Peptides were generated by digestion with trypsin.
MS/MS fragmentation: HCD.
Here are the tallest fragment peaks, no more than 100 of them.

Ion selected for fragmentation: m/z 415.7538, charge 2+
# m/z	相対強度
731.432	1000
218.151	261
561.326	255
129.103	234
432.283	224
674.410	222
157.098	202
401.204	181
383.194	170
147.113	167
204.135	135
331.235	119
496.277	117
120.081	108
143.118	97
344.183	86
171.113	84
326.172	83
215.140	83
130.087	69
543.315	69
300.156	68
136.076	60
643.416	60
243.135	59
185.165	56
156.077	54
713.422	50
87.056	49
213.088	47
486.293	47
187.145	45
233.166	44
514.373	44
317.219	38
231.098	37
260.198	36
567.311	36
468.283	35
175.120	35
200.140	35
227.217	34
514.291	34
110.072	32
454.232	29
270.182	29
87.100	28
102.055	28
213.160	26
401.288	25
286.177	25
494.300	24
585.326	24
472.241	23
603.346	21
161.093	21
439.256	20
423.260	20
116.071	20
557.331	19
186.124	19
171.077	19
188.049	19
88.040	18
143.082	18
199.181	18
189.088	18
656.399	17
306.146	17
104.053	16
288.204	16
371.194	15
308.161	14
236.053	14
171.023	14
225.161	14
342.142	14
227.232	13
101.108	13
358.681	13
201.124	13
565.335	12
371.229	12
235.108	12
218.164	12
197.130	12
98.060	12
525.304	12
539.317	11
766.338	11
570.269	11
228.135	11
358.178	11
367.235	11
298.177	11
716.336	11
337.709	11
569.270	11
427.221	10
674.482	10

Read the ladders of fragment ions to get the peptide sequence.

For precursor m/z 415.7538 and charge 2+: neutral mass 829.493 Da.

Series: y; read from: C-terminus; start: water plus a proton (19.018):
y1 147.113: +128.095 = K
y2 218.151: +71.038 = A
y3 331.235: +113.084 = L/I
y4 432.283: +101.048 = T
y5 561.326: +129.043 = E
y6 674.410: +113.084 = L/I
y7 731.432: +57.022 = G
Spacing between the final y ion and MH+: 99.07 = V

Series: b; read from: N-terminus; start: a proton (1.007):
b(n) 157.098: +156.091 = a gap consistent with R, or G + V
b(n) 270.182: +113.084 = L/I

So the match is VGLETIAK, and its mass works out to 829.491 Da. The masses do not tell L from I, so that choice is not read from the ladders.

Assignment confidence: 99%
Annotation: 101.108 = imm. K; 102.055 = imm. E; 129.103 = a2; 130.087 = y1-NH3; 143.118 = int GL-CO; 147.113 = y1; 157.098 = b2; 171.113 = int GL; 187.145 = int TI-CO; 197.130 = int TI-H2O; 200.140 = y2-H2O; 201.124 = y2-NH3; 213.088 = int ET-H2O; 215.140 = int TI; 218.151 = y2; 231.098 = int ET; 243.135 = int LE; 270.182 = b3; 286.177 = int TIA; 300.156 = int GLE; 326.172 = int LET-H2O; 331.235 = y3; 337.709 = y6^2+; 344.183 = int LET; 401.204 = int GLET; 432.283 = y4; 543.315 = y5-H2O; 561.326 = y5; 656.399 = y6-H2O; 674.410 = y6; 713.422 = y7-H2O; 731.432 = y7